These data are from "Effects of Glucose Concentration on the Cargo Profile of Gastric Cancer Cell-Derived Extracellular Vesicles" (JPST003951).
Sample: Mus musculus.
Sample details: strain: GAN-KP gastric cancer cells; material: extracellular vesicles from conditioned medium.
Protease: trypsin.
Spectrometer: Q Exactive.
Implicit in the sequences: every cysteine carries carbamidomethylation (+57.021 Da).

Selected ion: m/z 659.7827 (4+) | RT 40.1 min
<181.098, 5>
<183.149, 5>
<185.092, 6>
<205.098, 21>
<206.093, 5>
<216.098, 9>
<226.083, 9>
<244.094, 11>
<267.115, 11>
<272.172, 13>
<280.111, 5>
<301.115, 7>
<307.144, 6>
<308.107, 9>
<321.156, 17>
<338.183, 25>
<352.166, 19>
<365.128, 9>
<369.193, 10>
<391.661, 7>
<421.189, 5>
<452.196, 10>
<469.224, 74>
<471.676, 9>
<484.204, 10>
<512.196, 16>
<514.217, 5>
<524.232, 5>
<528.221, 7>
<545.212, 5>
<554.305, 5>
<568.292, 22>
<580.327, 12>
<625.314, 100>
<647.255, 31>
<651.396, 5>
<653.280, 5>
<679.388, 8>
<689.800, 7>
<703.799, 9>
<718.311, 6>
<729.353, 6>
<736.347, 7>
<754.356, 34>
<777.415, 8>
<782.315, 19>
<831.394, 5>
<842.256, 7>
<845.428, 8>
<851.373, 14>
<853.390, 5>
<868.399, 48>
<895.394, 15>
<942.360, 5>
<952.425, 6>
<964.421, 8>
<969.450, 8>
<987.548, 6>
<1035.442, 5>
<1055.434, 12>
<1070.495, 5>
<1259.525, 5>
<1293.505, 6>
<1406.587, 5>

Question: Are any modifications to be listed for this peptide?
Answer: Yes; oxidation on M6.

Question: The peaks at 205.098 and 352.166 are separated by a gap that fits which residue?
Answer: The two peaks differ by 147.068; this matches phenylalanine (F), residue mass 147.068.

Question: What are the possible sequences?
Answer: FGFCPM(+15.99)AAHEEICTTNEGVMYR 0.99

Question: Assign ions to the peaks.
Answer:
  625.314 y5
  469.224 y3
  868.399 y7
  754.356 y6
  647.255 b11++
  338.183 y2
  568.292 y4
  205.098 b2
  352.166 b3
  321.156 y2-NH3
  512.196 b4
  851.373 y7-NH3
  244.094 internal NE
  452.196 y3-NH3
  484.204 a4
  365.128 internal GFC
  308.107 internal FC
  703.799 b12++
  216.098 internal TN
  226.083 internal NE-H2O
  969.450 y8
  736.347 y6-H2O
  301.115 internal NEG
  952.425 y8-NH3
  1293.505 b11
  1406.587 b12
  524.232 internal PM(+15.99)AAH
  280.111 internal FC-CO
  1070.495 y9

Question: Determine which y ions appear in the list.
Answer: y2, y3, y4, y5, y6, y7, y8 and y9.

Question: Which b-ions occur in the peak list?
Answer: b2, b3, b4, b11 and b12.

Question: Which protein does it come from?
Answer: Fibronectin (Fn1, P11276), residues 458 to 479.

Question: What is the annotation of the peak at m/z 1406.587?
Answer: The annotation at m/z 1406.587 is b12, which stands for the first 12 residues (FGFCPMAAHEEI), charge 1+.